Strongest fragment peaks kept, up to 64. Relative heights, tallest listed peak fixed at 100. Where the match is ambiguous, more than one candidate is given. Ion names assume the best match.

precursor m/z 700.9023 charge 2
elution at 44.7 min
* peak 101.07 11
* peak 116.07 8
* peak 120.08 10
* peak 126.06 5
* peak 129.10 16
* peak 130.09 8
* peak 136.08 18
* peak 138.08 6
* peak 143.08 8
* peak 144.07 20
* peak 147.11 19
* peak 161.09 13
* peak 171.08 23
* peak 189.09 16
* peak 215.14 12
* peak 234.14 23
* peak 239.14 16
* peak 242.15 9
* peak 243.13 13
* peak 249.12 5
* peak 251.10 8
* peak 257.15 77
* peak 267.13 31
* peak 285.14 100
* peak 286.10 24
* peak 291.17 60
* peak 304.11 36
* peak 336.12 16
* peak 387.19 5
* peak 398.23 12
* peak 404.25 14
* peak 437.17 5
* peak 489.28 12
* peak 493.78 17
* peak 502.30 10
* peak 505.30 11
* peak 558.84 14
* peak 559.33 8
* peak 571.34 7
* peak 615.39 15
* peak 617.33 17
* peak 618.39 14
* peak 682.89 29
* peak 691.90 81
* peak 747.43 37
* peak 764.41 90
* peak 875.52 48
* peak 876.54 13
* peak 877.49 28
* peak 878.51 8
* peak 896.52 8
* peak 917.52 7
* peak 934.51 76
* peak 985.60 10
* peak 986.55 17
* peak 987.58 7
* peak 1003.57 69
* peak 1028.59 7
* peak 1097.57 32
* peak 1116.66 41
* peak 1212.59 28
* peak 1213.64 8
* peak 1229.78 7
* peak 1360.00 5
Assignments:
147.11 → y(1)
234.14 → y(2)
291.17 → y(3)
404.25 → y(4)
505.30 → y(5)
618.39 → y(6)
747.43 → y(7)
875.52 → y(8)
1003.57 → y(9)
502.30 → y(9)++
1116.66 → y(10)
558.84 → y(10)++
615.39 → y(11)++
285.14 → b(2)
398.23 → b(3)
896.52 → b(7)
129.10 → y(1)-H2O
130.09 → y(1)-NH3
986.55 → y(9)-NH3
493.78 → y(9)-NH3++
267.13 → b(2)-H2O
878.51 → b(7)-H2O
144.07 → a(1)
257.15 → a(2)
691.90 → parent-H2O++
215.14 → int(LT)
242.15 → int(IQ)
243.13 → int(EL)
101.07 → imm(Q)
Proposed sequence: [+42.0106]-ELIQKELTIGSK, 0.99
Chemical formula: C62H109N15O21
Calculated monoisotopic mass: 1399.7922 Da

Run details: Sample source (organism): Homo sapiens. Protein cleavage by trypsin. Fragmentation technique: HCD.